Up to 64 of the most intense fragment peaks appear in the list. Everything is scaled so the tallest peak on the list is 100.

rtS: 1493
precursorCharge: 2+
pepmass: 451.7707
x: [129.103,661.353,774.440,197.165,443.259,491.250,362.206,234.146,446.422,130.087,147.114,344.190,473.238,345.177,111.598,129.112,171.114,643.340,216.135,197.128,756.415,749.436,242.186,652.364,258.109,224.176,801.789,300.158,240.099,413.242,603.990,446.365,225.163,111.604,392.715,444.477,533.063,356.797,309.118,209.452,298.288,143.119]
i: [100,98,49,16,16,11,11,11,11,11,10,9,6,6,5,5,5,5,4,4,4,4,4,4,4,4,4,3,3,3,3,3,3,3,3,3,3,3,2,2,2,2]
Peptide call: KLGLEQSK [firm]
Modifications: none
Chemical formula: C39H71N11O13
Precursor error: +3.9 ppm
Matched intensity: 82%
Bonds covered: 6 of 7
Protein: Pseudouridylate synthase RPUSD4, mitochondrial (RPUSD4, Q96CM3)
What each peak is: 129.103 y1-H2O | 130.087 y1-NH3 | 143.119 internal LG-CO | 147.114 y1 | 171.114 internal LG | 216.135 y2-H2O | 224.176 b2-H2O | 225.163 b2-NH3 | 234.146 y2 | 240.099 internal EQ-H2O | 242.186 b2 | 258.109 internal EQ | 300.158 internal GLE | 344.190 y3-H2O | 345.177 y3-NH3 | 362.206 y3 | 413.242 internal LGLE | 443.259 parent-NH3^2 | 473.238 y4-H2O | 491.250 y4 | 643.340 y6-H2O | 652.364 b6-NH3 | 661.353 y6 | 774.440 y7

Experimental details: The origin of the sample is Homo sapiens. Digested with trypsin. Fragmentation technique: HCD.